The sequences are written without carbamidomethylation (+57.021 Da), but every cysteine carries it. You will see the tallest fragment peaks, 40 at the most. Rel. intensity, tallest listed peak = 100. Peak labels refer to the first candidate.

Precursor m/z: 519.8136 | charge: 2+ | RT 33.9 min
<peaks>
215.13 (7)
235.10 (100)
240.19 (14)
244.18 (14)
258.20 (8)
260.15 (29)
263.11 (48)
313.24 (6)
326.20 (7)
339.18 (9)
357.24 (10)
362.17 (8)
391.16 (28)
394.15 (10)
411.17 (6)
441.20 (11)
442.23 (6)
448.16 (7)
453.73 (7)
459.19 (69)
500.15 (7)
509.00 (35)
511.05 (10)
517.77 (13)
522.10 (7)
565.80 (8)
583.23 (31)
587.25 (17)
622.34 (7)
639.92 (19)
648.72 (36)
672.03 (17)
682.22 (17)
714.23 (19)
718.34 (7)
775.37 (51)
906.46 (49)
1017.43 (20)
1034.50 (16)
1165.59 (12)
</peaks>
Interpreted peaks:
y2 +PK	244.18
y7^2	391.16
b2 +EK	258.20
b2-18	240.19
b3-18 or y3-18	339.18
b3 or y3	357.24
b6 or y6	682.22
precursor-18^2	511.05
What it could be:
* EKVPDLLPK [90%]
Elemental formula: C48H83N11O14; Precursor error: +0.5 ppm; Share of listed intensity explained: 14%; Backbone bonds with an ion: 2 of 8; Organism: Bacillus subtilis

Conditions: Sample origin: Bacillus subtilis subsp. subtilis NCIB 3610 = ATCC 6051 = DSM 10. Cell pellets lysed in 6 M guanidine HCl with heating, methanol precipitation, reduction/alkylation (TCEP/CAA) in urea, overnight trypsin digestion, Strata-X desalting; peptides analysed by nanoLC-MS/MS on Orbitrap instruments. The protein sample was treated with trypsin for digestion. Tandem mass spectra were obtained by HCD. Low-resolution MS/MS; allow 0.5 m/z on fragment masses.